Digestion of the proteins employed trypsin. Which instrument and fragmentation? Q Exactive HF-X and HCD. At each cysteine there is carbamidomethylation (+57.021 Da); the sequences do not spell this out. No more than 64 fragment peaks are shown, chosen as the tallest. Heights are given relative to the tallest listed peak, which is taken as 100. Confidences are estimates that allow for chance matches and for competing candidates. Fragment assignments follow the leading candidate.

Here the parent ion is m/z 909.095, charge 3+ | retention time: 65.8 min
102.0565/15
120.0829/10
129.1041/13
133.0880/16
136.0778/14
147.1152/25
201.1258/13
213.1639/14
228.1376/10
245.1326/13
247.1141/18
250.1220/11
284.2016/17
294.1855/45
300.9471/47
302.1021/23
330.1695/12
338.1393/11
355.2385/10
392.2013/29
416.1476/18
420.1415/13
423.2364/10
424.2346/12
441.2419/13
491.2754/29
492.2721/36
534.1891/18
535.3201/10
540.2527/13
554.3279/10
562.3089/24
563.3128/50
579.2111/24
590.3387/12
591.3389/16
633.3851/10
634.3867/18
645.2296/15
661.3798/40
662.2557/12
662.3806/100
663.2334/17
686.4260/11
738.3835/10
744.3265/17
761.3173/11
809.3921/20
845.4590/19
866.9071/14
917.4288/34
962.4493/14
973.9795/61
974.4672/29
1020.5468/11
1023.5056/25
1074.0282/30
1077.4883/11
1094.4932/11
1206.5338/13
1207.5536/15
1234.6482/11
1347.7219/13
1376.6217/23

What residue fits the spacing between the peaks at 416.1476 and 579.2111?
The step is 163.0635; tyrosine (Y) has residue mass 163.0633 and matches it.

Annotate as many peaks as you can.
* 102.0565 = Imm-E
* 120.0829 = Imm-F
* 129.1041 = y1-H2O
* 136.0778 = Imm-Y
* 147.1152 = y1
* 294.1855 = y2
* 302.1021 = b3
* 330.1695 = internal LTD
* 416.1476 = b4
* 540.2527 = y4
* 579.2111 = b5
* 662.2557 = b6-H2O
* 663.2334 = b6-NH3
* 744.3265 = y13-NH3²⁺
* 761.3173 = b7-H2O
* 809.3921 = y14²⁺
* 866.9071 = y15²⁺
* 917.4288 = y16²⁺
* 962.4493 = y8
* 973.9795 = y17²⁺
* 1023.5056 = y18²⁺
* 1074.0282 = y19²⁺
* 1077.4883 = y9
* 1206.5338 = y10
* 1207.5536 = b22-H2O²⁺
* 1376.6217 = y12

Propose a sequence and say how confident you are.
DGENYTVLTDIQGLEDHLGDMDFK
Confidence in the match: 99%

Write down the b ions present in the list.
b3, b4 and b5.